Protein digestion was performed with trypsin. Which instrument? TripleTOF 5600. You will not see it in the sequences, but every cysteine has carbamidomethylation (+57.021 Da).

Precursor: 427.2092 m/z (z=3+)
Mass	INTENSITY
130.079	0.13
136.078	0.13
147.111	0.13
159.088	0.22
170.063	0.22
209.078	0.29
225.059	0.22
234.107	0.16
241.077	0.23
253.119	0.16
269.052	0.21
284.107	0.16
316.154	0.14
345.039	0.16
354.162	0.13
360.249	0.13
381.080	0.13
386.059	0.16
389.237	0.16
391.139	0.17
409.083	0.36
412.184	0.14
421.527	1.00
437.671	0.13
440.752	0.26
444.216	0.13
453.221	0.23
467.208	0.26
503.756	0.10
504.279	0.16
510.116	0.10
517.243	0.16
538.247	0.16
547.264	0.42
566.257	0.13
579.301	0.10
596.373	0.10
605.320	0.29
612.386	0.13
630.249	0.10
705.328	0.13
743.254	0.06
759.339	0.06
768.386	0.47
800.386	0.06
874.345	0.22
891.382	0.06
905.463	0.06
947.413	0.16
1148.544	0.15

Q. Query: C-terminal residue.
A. Lysine (K).

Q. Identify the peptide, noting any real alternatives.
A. WSTHYTDLEK, secure, 99%

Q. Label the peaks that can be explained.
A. 147.111 y1+, 389.237 y3+, 605.320 y5+, 768.386 y6+, 453.221 y7++, 503.756 y8++, 547.264 y9++, 444.216 y7-H2O++, 538.247 y9-H2O++, 421.527 precursor-NH3+++, 136.078 immonium Y

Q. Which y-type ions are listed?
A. y1, y3, y5, y6, y7, y8 and y9.

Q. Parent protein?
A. E3 ubiquitin-protein ligase KEG (KEG, Q9FY48), residues 1293 to 1302 (not unique: other genes encoding it, 3).

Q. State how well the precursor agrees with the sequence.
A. The error is +13.8 ppm relative to the theoretical m/z of 427.2033.

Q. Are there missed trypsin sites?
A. Count: 0.